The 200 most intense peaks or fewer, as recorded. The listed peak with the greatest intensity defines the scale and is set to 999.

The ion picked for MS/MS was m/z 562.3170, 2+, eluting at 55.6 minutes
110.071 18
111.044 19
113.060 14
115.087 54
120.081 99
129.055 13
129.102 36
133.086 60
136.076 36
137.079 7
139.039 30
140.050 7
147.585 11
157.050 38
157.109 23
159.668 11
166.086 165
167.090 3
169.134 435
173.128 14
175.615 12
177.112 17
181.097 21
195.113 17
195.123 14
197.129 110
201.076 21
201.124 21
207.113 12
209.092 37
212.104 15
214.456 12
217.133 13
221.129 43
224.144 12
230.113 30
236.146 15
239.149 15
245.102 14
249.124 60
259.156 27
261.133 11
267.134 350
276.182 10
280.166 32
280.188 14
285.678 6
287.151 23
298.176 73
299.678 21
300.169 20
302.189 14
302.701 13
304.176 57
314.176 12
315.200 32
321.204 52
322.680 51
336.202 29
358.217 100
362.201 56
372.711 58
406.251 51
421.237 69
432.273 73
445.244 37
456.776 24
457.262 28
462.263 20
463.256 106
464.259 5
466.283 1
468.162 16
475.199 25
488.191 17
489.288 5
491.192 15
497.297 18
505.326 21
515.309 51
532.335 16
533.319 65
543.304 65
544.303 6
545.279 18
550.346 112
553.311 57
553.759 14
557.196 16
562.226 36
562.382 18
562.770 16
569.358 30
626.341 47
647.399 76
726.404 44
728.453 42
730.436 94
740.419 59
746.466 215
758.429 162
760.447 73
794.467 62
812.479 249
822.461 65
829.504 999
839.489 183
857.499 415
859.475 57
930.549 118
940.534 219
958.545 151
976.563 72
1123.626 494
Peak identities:
y1: 166.086
y2: 267.134
y4: 463.256
b2: 304.176
b3: 432.273
b4: 533.319
b6: 758.429
b7: 857.499
b8: 958.545
y2-H2O: 249.124
y4-H2O: 445.244
b2-NH3: 287.151
b4-H2O: 515.309
b5-NH3++: 322.680
b6-H2O: 740.419
b7-H2O: 839.489
b8-H2O: 940.534
a2: 276.182
a4: 505.326
a6: 730.436
a7: 829.504
a8: 930.549
parent-H2O++: 553.311
parent: 1123.626
PVT-H2O internal: 280.166
PVT internal: 298.176
imm(F): 120.081
y1 M+1: 167.090
y4 M+1: 464.259
Proposed peptides:
#1 RFKTQPVTF	firm
PTMs: none
Formula: C53H82N14O13
Theoretical neutral mass: 1122.6186 Da
Precursor error: +0.8 ppm
Intensity explained: 56%
Bond coverage: 7 of 8
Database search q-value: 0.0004
From protein: Uncharacterized protein C11orf96 (C11orf96, Q7Z7L8)
Protein's organism: Homo sapiens

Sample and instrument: Sample: Homo sapiens. Sample details: material: primary tumor tissue (colon); clinical group: mucinous adenocarcinoma; extract: HLA class I peptides (W6/32 immunoprecipitation). The peptides went into the measurement without being digested by a protease. The mass spectrometer was Orbitrap Ascend.